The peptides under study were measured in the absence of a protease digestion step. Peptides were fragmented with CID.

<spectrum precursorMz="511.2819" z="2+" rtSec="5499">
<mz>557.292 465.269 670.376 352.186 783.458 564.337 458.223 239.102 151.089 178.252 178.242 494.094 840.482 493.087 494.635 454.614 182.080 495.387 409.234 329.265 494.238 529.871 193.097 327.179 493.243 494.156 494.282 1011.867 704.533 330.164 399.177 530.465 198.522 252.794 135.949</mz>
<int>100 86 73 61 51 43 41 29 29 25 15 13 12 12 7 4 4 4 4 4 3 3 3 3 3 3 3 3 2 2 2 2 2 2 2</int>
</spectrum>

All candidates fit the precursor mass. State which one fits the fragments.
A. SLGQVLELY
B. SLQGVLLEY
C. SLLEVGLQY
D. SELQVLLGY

Option D. Ion types: b and y; matched: 2 for A, 2 for B, 2 for C and 11 for D.

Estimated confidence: very strong
Fragment assignments: 182.080 (y1), 239.102 (y2), 330.164 (b3), 352.186 (y3), 458.223 (b4), 465.269 (y4), 557.292 (b5), 564.337 (y5), 670.376 (b6), 783.458 (b7), 840.482 (b8)